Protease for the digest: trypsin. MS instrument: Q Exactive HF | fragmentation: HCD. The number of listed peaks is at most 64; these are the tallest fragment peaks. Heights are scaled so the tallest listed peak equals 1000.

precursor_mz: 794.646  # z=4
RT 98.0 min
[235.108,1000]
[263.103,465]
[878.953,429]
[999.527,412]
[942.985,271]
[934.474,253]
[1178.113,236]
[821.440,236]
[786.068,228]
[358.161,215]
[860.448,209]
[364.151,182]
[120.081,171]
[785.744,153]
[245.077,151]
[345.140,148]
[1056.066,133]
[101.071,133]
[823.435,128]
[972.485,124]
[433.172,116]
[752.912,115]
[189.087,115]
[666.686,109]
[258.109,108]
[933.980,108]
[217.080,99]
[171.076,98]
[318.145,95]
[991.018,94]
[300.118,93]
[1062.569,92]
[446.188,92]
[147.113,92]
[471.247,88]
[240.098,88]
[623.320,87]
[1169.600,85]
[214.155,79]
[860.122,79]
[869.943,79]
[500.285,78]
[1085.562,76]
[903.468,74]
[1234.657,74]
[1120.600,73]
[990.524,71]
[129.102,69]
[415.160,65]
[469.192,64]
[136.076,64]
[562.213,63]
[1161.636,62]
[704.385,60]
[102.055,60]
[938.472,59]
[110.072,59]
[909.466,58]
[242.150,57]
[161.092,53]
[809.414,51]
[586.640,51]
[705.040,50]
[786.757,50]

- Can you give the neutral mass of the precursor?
  By the relation M = (m/z − 1.00728) × 4, M is 3174.555 Da.

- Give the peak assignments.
  235.108 [a2+], 263.103 [b2+], 878.953 [y15++], 999.527 [y17++], 942.985 [y16++], 934.474 [y16-NH3++], 1178.113 [y20++], 821.440 [y14++], 358.161 [internal IDE], 364.151 [b3+], 120.081 [Imm-F], 785.744 [y20+++], 245.077 [internal DE], 345.140 [internal SEQ], 1056.066 [y18++], 101.071 [Imm-Q], 823.435 [y21+++], 433.172 [b4-H2O+], 752.912 [y13++], 189.087 [internal TS], 666.686 [y17+++], 258.109 [internal EQ], 933.980 [y16-H2O++], 171.076 [internal TS-H2O], 991.018 [y17-NH3++], 1062.569 [y9+], 446.188 [internal TSEQ], 147.113 [y1+], 471.247 [internal IDEI], 240.098 [internal EQ-H2O], 1169.600 [y20-NH3++], 214.155 [internal QI-CO], 869.943 [y15-H2O++], 500.285 [y4+], 1234.657 [y21++], 1120.600 [y19++], 990.524 [y17-H2O++], 129.102 [y1-H2O+], 562.213 [b5-H2O+], 1161.636 [y10+], 704.385 [y18+++], 102.055 [Imm-E], 110.072 [Imm-H], 242.150 [internal QI], 161.092 [internal TS-CO]

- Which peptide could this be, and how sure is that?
  DFTSEQIDEILQN(+0.98)HTEIVFARTSPQQK
Probability: 98%
Alternative assignments: nothing close

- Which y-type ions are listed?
  y1, y4, y9, y10, y13, y14, y15, y16, y17, y18, y19, y20 and y21.

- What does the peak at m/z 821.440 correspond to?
  m/z 821.440 is labelled y14++, which refers to the last 14 residues (HTEIVFARTSPQQK), charge 2+.

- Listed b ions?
  b2 and b3.

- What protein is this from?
  Sodium/potassium-transporting ATPase subunit alpha-3 (Atp1a3, Q6PIC6), residues 662 to 688.